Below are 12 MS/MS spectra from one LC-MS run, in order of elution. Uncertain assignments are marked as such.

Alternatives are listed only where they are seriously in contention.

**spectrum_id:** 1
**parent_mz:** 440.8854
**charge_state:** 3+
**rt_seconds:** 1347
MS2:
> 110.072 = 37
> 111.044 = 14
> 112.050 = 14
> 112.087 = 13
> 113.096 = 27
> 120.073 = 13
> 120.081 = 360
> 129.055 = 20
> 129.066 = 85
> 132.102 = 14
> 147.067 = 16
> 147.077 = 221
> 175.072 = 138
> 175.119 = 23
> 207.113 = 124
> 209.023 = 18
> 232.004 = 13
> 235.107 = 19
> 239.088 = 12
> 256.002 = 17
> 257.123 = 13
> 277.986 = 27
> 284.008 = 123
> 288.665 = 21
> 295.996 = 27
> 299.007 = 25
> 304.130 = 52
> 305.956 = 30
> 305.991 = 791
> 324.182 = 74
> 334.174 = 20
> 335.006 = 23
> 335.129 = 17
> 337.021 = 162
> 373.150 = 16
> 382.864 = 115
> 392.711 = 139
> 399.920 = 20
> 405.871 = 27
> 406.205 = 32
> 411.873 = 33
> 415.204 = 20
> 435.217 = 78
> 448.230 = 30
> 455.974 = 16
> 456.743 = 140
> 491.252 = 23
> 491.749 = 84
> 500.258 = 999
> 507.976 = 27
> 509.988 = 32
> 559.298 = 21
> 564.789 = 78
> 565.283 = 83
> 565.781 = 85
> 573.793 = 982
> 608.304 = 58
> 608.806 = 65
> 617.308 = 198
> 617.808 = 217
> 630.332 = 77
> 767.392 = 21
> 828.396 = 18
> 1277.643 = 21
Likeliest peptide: SSFSQHARTSGR [very strong, 99%]
Cleavages seen: 8 of 11; Protein match: Prelamin-A/C (LMNA, P02545)
Annotated peaks: H immonium 110.072; R-NH3 immonium 112.087; F immonium 120.081; a2 147.077; b2 175.072; y1 175.119; int SF-CO 207.113; int SF 235.107; y5++ 288.665; b3-H2O 304.130; y6++ 324.182; y10+++ 382.864; y7++ 392.711; y11+++ 411.873; y8-NH3++ 448.230; y8++ 456.743; y9-H2O++ 491.252; y9-NH3++ 491.749; y9++ 500.258; y5-NH3 559.298; y10-H2O++ 564.789; y10-NH3++ 565.283; y10-NH3++ M+1 565.781; y10++ 573.793; y11-H2O++ 608.304; y11-H2O++ M+1 608.806; y11++ 617.308; y11++ M+1 617.808; y6-NH3 630.332; y7-NH3 767.392

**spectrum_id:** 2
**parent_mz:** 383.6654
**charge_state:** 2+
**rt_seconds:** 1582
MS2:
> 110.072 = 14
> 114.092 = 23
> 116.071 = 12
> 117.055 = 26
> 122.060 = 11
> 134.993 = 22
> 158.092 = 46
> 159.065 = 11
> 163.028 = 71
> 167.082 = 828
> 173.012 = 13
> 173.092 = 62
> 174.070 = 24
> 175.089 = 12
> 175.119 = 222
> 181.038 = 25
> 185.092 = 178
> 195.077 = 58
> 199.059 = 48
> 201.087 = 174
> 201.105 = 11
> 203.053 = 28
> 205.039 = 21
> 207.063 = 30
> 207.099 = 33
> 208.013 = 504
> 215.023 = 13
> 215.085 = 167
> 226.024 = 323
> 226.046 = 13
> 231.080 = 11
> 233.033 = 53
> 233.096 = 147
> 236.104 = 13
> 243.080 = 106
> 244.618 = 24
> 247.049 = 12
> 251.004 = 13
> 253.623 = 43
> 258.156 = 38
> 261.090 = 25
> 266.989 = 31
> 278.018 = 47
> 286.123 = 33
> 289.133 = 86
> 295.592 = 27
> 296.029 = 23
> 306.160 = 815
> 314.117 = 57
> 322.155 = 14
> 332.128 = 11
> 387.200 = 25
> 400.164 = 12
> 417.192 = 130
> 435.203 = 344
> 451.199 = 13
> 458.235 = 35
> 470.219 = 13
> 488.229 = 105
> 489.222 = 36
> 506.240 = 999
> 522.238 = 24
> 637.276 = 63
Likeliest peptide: EMAEMR [very strong, 99%]
Cleavages seen: 5 of 5
Annotated peaks: y1-NH3 158.092; int AE-CO 173.092; y1 175.119; int AE 201.087; a2 233.096; b2-H2O 243.080; y4-H2O++ 244.618; y4++ 253.623; b2 261.090; y2-NH3 289.133; y2 306.160; b3-H2O 314.117; b3 332.128; y3-H2O 417.192; y3 435.203; y4-H2O 488.229; y4 506.240; y5 637.276

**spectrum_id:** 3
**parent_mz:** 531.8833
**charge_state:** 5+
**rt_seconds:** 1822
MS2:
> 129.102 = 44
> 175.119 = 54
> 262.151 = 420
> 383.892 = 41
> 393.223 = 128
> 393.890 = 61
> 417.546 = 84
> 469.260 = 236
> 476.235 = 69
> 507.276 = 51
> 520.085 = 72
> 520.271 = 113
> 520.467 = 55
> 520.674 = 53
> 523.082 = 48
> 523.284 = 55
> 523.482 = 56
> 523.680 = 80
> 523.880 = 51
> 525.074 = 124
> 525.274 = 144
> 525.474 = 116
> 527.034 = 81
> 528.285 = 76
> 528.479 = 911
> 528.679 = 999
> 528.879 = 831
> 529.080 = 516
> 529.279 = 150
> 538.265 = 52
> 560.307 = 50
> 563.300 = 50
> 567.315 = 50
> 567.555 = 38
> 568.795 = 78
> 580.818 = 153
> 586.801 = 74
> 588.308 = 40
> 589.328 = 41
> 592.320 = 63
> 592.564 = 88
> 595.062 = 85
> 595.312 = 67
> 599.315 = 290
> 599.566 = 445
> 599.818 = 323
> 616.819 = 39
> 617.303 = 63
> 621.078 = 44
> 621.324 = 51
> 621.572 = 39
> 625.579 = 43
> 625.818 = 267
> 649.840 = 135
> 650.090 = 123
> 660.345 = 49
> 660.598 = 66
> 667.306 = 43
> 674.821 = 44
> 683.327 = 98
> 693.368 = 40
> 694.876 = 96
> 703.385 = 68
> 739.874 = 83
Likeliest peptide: RRHETRLVEIDNGKQREFESR [strong, 90%]
Cleavages seen: 9 of 20; Protein match: Prelamin-A/C (LMNA, P02545)
Annotated peaks: y1 175.119; y2 262.151; b9+++ 393.223; y10+++ 417.546; b11+++ 469.260; y7++ 476.235; b12+++ 507.276; prec-H2O^5 528.285; prec-NH3^5 528.479; prec-NH3^5 M+1 528.679; prec-NH3^5 M+2 528.879; prec-NH3^5 M+3 529.080; y4 538.265; y9++ 568.795; b9-NH3++ 580.818; b9++ 589.328; y10-NH3++ 617.303; y10++ 625.818; y5 667.306; y11-NH3++ 674.821; y11++ 683.327; b11-NH3++ 694.876; b11++ 703.385; y12++ 739.874

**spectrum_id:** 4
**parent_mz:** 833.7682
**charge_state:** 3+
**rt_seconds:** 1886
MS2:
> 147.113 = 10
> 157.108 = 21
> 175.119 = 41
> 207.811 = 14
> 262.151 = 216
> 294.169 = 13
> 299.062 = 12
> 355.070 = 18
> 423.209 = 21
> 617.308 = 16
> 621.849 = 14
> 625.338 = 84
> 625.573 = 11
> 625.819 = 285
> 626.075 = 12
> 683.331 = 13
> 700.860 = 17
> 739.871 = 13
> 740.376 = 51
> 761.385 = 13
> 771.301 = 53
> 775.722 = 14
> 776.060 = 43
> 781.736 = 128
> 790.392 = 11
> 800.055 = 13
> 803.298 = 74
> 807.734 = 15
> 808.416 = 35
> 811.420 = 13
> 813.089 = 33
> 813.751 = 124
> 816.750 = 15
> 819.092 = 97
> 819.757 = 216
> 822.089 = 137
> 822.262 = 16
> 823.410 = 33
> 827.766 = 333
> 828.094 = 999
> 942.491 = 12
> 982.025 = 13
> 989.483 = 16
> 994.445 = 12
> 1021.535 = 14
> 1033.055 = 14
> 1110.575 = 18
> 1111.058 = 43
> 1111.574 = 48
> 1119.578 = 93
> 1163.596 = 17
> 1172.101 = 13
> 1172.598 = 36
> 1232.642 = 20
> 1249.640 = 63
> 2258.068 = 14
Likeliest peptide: RHETRLVEIDNGKQREFESR [strong, 90%]
Cleavages seen: 9 of 19; Protein match: Prelamin-A/C (LMNA, P02545)
Annotated peaks: y1-H2O 157.108; y1 175.119; y2 262.151; b2 294.169; b3 423.209; y10-NH3++ 617.308; b10++ 625.338; y10++ 625.819; y11++ 683.331; y12++ 739.871; y19+++ 781.736; y6 823.410; prec-H2O+++ 827.766; prec-NH3+++ 828.094; b18-H2O++ 1110.575; b18-NH3++ 1111.058; b18++ 1119.578; y19-NH3++ 1163.596; y19++ 1172.101; y19++ M+1 1172.598; b10-NH3 1232.642

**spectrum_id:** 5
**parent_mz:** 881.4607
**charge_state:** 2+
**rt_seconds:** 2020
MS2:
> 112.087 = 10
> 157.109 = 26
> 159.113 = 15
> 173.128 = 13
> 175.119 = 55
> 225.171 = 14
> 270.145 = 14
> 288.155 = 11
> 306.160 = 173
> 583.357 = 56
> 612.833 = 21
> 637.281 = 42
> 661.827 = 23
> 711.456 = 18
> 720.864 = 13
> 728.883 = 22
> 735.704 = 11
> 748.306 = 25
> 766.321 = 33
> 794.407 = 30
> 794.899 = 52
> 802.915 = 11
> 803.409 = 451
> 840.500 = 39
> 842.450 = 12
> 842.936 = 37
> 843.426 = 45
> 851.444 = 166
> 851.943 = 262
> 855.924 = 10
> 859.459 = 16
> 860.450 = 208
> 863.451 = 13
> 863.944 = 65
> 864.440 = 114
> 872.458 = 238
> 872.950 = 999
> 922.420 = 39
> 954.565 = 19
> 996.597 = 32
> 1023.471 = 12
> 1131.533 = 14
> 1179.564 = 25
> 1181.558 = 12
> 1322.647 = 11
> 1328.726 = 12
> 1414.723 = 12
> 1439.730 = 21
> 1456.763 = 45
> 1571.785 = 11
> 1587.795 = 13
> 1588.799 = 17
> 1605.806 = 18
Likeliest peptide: RLLAEKEREMAEMR [very strong, 99%]
Cleavages seen: 8 of 13; Protein match: Prelamin-A/C (LMNA, P02545)
Annotated peaks: R-NH3 immonium 112.087; y1-H2O 157.109; y1 175.119; y2 306.160; b5 583.357; y5 637.281; b6 711.456; b12++ 728.883; y6-H2O 748.306; y6 766.321; b13++ 794.407; y13-NH3++ 794.899; y13++ 803.409; b7 840.500; prec-H2O++ 872.458; prec-NH3++ 872.950; y7 922.420; b8 996.597; y9 1179.564; b12-NH3 1439.730; b12 1456.763; b13 1587.795; y13-NH3 1588.799; y13 1605.806

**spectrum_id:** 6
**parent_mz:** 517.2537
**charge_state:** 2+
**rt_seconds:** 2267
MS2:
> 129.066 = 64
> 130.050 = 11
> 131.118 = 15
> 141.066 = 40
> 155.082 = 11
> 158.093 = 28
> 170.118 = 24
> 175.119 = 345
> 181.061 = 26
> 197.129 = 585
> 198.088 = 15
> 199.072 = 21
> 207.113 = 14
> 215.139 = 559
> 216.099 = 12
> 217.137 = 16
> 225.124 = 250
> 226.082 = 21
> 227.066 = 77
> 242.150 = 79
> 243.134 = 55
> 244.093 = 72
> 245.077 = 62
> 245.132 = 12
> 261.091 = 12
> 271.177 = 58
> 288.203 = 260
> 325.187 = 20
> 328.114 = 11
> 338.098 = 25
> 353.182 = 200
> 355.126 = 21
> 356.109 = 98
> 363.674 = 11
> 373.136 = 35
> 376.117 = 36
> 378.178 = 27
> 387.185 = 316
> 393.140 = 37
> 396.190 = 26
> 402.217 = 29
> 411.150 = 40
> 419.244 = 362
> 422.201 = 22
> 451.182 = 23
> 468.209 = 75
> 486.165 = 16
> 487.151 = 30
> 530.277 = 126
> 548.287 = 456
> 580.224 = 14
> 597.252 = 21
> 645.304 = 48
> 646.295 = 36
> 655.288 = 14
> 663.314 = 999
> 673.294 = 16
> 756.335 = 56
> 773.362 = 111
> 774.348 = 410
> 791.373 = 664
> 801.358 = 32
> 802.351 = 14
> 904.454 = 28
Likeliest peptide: Q(deam)LQDEMLR [very strong, 99%]
Cleavages seen: 7 of 7; Protein match: Prelamin-A/C (LMNA, P02545)
Annotated peaks: y1-NH3 158.093; y1 175.119; a2 215.139; int QD-CO 216.099; int ML-CO 217.137; b2-H2O 225.124; int DE-H2O 227.066; int LQ 242.150; b2 243.134; int QD 244.093; int DE 245.077; int ML 245.132; int EM 261.091; y2-NH3 271.177; y2 288.203; b3-H2O 353.182; int QDE-H2O 355.126; int QDE 373.136; int DEM 376.117; y6-H2O++ 387.185; y6++ 396.190; y3-NH3 402.217; y3 419.244; b4-H2O 468.209; y4-H2O 530.277; y4 548.287; b5-H2O 597.252; y5-H2O 645.304; y5 663.314; y6-H2O 773.362; y6-NH3 774.348; y6 791.373; y7 904.454

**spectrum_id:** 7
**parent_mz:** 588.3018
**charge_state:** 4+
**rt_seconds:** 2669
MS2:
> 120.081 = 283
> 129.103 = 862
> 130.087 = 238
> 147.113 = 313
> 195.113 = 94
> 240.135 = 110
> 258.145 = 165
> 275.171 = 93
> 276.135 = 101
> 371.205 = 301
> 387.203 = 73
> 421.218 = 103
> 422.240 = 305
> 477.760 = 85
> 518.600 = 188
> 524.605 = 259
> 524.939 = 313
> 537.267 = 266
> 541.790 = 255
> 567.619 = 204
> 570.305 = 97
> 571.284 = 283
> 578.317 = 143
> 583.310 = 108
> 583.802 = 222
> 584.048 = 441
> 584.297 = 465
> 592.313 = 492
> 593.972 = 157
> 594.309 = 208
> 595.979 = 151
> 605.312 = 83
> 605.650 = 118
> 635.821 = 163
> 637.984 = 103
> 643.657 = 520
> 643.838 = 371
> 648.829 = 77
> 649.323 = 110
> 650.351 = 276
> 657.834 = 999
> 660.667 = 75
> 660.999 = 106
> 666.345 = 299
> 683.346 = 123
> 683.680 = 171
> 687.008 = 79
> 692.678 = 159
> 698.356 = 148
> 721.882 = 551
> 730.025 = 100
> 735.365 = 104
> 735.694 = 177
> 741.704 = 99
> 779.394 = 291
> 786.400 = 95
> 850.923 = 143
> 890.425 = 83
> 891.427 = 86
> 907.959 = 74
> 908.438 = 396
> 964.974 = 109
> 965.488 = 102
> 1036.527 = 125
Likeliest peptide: RVDAENRLQTMKEELDFQK [very strong, 99%]
Cleavages seen: 14 of 18; Protein match: Prelamin-A/C (LMNA, P02545)
Annotated peaks: b2-NH3++ 120.081; y1-H2O 129.103; y1-NH3 130.087; y1 147.113; y2-NH3 258.145; y2 275.171; int FQ 276.135; b3 371.205; b7++ 421.218; y3 422.240; b8++ 477.760; b13+++ 524.605; b13+++ M+1 524.939; y4 537.267; b9++ 541.790; b14+++ 567.619; b5 571.284; b10-H2O++ 583.310; prec-H2O++++ 583.802; prec-NH3++++ 584.048; prec-NH3++++ M+1 584.297; b10++ 592.313; y14+++ 593.972; y14+++ M+1 594.309; b15+++ 605.312; b15+++ M+1 605.650; b16+++ 643.657; b11-H2O++ 648.829; b11-NH3++ 649.323; y5 650.351; b11++ 657.834; y16+++ 660.667; y16+++ M+1 660.999; b17+++ 692.678; b12++ 721.882; b18+++ 735.365; b18+++ M+1 735.694; y6 779.394; b13++ 786.400; b14++ 850.923; y7-H2O 890.425; y7-H2O M+1 891.427; y7 908.438; b16++ 964.974; y8 1036.527

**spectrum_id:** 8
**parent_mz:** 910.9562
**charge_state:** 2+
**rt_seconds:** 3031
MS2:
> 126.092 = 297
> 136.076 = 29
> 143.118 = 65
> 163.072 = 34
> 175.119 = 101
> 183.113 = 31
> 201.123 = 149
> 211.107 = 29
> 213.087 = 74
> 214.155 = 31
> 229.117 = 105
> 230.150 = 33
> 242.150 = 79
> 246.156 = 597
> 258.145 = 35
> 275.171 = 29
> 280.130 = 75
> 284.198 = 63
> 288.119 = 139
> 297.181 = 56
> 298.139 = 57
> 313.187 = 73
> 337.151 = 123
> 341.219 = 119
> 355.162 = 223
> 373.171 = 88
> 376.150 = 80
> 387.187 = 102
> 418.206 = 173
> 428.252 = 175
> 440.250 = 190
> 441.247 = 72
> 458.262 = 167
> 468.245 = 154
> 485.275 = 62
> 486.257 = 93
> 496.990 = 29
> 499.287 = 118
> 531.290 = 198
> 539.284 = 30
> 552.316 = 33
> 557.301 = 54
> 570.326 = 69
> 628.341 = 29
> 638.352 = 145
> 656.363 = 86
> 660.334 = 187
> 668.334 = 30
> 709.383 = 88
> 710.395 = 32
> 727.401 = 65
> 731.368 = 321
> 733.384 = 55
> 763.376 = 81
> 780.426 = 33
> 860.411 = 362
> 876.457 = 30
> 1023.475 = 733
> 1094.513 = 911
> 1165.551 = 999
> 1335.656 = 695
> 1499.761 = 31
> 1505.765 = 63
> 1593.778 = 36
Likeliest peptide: EVSGIK(ac)AAYEAELGDAR [very strong, 99%]
Cleavages seen: 14 of 16; Protein match: Prelamin-A/C (LMNA, P02545)
Annotated peaks: K(ac)-NH3 immonium 126.092; Y immonium 136.076; K(ac) immonium 143.118; y1 175.119; a2 201.123; b2-H2O 211.107; int K(ac)A-CO 214.155; b2 229.117; int K(ac)A 242.150; y2 246.156; int SGI 258.145; int IK(ac) 284.198; b3-H2O 298.139; int K(ac)AA 313.187; int GIK(ac) 341.219; b4-H2O 355.162; b4 373.171; y4 418.206; int SGIK(ac) 428.252; a5 458.262; b5-H2O 468.245; b5 486.257; y5 531.290; b6-H2O 638.352; b6 656.363; y6 660.334; y12++ 668.334; b7-H2O 709.383; b7 727.401; y7 731.368; b8-H2O 780.426; y8 860.411; y9 1023.475; y10 1094.513; y11 1165.551; y12 1335.656; y14 1505.765

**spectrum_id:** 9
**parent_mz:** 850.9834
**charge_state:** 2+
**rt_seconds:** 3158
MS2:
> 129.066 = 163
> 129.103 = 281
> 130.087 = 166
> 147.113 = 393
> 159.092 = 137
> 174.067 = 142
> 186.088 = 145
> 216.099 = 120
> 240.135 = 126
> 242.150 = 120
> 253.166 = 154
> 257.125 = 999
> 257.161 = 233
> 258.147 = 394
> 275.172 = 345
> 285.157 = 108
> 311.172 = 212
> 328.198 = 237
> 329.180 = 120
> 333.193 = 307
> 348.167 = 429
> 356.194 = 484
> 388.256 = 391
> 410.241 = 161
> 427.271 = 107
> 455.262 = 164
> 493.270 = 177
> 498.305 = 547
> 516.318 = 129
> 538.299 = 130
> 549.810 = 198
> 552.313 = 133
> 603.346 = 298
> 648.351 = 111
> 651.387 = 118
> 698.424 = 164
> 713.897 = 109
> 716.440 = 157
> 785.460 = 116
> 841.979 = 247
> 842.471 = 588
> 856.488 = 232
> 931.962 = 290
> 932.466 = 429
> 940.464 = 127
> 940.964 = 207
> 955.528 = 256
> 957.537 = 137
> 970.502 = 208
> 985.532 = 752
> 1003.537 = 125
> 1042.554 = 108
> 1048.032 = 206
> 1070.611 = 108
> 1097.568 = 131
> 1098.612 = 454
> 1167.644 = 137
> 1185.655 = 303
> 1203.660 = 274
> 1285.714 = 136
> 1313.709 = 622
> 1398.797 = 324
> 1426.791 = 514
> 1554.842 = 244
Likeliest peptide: IRIDSLSAQ(deam)LSQLQK [very strong, 99%]
Cleavages seen: 10 of 14; Protein match: Prelamin-A/C (LMNA, P02545)
Annotated peaks: y1-H2O 129.103; y1-NH3 130.087; y1 147.113; int SQ 216.099; int QL 242.150; b2-NH3 253.166; y2-H2O 257.161; y2-NH3 258.147; y2 275.172; int LSQ-H2O 311.172; int LSQ 329.180; y3 388.256; b9++ 493.270; b4 498.305; y4 516.318; b10++ 549.810; y5 603.346; b12-H2O++ 648.351; b6 698.424; b13++ 713.897; y6 716.440; b7 785.460; prec-H2O++ 841.979; prec-NH3++ 842.471; b8 856.488; a9 957.537; b9 985.532; y9 1003.537; b10 1098.612; b11-H2O 1167.644; b11 1185.655; y11 1203.660; a12 1285.714; b12 1313.709; a13 1398.797; b13 1426.791; b14 1554.842

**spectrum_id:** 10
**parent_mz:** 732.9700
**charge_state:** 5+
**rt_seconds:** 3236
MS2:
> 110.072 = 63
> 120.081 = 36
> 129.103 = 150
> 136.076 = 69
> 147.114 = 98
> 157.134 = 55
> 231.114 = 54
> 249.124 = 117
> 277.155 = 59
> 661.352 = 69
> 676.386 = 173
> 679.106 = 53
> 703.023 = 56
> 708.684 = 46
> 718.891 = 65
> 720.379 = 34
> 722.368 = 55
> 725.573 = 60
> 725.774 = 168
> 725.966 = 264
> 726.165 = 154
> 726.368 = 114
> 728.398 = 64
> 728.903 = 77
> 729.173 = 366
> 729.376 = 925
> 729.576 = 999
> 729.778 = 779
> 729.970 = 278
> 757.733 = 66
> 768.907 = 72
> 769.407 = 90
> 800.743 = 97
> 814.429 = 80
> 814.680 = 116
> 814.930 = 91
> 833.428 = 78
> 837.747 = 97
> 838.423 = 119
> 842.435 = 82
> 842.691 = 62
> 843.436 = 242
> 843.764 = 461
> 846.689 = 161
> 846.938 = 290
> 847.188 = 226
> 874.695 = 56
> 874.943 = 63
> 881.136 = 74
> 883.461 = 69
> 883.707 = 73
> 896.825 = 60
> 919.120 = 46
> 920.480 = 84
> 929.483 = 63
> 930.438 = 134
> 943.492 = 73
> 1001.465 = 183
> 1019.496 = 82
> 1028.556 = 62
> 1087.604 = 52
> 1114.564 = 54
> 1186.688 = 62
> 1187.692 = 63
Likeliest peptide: EFESRLADALQELRAQHEDQ(deam)VEQYKKELEK [very weak, 20%]; or EFESRLADALQELRAQHEDQVEQ(deam)YKKELEK [very weak, 15%]; or EFESRLADALQELRAQHEDQVEQYKKELEK isolated at M+1 [very weak, 10%]; or EFESRLADALQELRAQ(deam)HEDQVEQYKKELEK [very weak, 5%]
Annotated peaks for the leading candidate: H immonium 110.072; F immonium 120.081; y1-H2O 129.103; Y immonium 136.076; y1 147.114; a2 249.124; b18+++ 708.684; y17+++ 720.379; prec-H2O^5 729.376; prec-NH3^5 729.576; prec-NH3^5 M+1 729.778; y12++ 769.407; b7 833.428; y20+++ 843.764; b16-H2O++ 920.480; b16++ 929.483; b8-H2O 930.438; y23+++ 943.492; b9-H2O 1001.465; b9 1019.496; b10-H2O 1114.564

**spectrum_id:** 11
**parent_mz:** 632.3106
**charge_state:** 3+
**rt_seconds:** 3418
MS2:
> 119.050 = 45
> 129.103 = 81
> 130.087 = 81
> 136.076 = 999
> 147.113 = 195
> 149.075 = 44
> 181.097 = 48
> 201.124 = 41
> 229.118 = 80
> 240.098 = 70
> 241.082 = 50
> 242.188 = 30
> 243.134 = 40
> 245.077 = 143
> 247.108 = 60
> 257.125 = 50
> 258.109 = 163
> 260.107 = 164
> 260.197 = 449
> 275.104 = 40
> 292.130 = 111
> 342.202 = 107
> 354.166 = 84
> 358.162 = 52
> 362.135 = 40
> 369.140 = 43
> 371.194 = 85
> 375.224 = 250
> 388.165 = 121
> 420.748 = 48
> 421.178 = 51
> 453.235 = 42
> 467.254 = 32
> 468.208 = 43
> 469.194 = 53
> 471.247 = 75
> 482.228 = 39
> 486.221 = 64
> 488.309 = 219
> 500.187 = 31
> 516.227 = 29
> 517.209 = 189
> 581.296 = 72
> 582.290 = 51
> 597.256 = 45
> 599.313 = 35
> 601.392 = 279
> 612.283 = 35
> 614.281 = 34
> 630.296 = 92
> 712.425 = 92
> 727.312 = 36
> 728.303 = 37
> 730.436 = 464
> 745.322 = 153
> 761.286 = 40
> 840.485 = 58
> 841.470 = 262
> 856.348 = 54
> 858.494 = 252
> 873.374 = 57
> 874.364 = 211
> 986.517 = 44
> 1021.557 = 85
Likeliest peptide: MQQQ(deam)LDEYQELLDIK [strong, 95%]
Cleavages seen: 13 of 14; Protein match: Prelamin-A/C (LMNA, P02545)
Annotated peaks: y1-H2O 129.103; y1-NH3 130.087; Y immonium 136.076; y1 147.113; int LD-CO 201.124; int LD 229.118; y2-H2O 242.188; int Q(deam)L 243.134; int DE 245.077; int QQ 257.125; int QQ(deam) 258.109; b2 260.107; y2 260.197; int YQ 292.130; int LLD 342.202; int Q(deam)LD 358.162; int QQ(deam)L 371.194; y3 375.224; b3 388.165; y7-H2O++ 420.748; int ELLD 471.247; int QQ(deam)LD 486.221; y4 488.309; b4-NH3 500.187; b4 517.209; y5 601.392; b5-H2O 612.283; b5 630.296; y6-H2O 712.425; b6-H2O 727.312; y6 730.436; b6 745.322; y7-H2O 840.485; y7-NH3 841.470; b7-H2O 856.348; y7 858.494; b7 874.364; y8 1021.557

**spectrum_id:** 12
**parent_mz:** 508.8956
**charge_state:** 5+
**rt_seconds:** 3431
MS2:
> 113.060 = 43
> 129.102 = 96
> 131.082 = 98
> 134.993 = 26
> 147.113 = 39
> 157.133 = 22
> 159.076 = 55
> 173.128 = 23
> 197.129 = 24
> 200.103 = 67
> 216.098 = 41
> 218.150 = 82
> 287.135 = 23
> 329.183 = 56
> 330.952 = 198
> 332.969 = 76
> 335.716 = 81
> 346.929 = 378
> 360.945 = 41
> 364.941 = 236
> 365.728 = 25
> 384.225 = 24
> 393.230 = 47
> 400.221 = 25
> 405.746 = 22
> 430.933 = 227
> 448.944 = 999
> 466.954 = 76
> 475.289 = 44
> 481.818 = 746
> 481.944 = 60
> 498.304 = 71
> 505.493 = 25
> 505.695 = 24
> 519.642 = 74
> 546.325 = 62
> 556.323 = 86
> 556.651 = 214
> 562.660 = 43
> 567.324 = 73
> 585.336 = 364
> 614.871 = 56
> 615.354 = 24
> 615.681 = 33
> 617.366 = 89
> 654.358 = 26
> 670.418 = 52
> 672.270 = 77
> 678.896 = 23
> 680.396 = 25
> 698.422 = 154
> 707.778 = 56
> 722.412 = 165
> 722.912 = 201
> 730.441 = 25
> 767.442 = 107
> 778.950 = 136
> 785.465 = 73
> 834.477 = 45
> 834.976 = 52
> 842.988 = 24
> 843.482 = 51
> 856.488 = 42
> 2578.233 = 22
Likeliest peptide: IRIDSLSAQLSQLQ(deam)KQLAAKEAK [weak, 45%]; or IRIDSLSAQLSQLQKQ(deam)LAAKEAK [weak, 45%]; or IRIDSLSAQLSQ(deam)LQKQLAAKEAK [very weak, 5%]
Protein match: Prelamin-A/C (LMNA, P02545)
Annotated peaks for the leading candidate: y1-H2O 129.102; y1 147.113; y2 218.150; int SAQ 287.135; y3-H2O 329.183; y7++ 365.728; b7-H2O++ 384.225; b7++ 393.230; int LSAQ 400.221; y4 475.289; y13+++ 481.944; b4 498.304; prec-NH3^5 505.493; prec-NH3^5 M+1 505.695; y14+++ 519.642; y5 546.325; b5-H2O 567.324; b5 585.336; y11++ 614.871; y6 617.366; y12++ 678.896; b6 698.422; y13++ 722.412; y13++ M+1 722.912; y7 730.441; b7-H2O 767.442; y14++ 778.950; b7 785.465; y15-NH3++ 834.477; y15-NH3++ M+1 834.976; y15++ 842.988; b8 856.488

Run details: The analysed material came from Homo sapiens. The digesting enzyme was trypsin. Fragmented using HCD.